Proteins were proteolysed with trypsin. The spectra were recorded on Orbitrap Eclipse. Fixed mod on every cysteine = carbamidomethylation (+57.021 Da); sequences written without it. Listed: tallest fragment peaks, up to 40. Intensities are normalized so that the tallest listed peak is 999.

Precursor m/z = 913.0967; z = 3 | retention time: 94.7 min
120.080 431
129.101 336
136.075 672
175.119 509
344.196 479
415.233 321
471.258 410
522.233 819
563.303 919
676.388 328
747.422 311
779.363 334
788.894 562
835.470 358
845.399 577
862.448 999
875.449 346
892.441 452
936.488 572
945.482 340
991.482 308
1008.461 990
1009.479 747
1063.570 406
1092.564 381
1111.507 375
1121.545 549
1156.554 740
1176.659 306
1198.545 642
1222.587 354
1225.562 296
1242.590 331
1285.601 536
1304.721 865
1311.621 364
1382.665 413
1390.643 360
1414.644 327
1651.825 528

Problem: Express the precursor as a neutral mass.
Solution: Multiplying (m/z − 1.00728) by 3 gives a neutral mass of 2736.268 Da.

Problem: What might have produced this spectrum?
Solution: GADKVTASDYLTTEEFM(+15.99)DAISDTLK, high, 99%

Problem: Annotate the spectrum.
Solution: 862.448 (y8), 1008.461 (b10), 563.303 (y5), 1009.479 (y9), 1156.554 (y10), 136.075 (immonium Y), 845.399 (b9), 1121.545 (b11), 1285.601 (y11), 120.080 (immonium F), 471.258 (b5), 1222.587 (b12), 945.482 (y9-CH4SO), 129.101 (y1-H2O), 676.388 (y6), 1414.644 (y12), 747.422 (y7), 991.482 (y9-H2O)

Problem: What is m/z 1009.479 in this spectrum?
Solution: m/z 1009.479 corresponds to y9, i.e. the last 9 residues (MDAISDTLK), charge 1+.

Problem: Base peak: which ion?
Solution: What appears at m/z 862.448 is y8, namely the last 8 residues (DAISDTLK), charge 1+.

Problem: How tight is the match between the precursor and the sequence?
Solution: The deviation from the calculated m/z of 913.0969 is -0.2 ppm.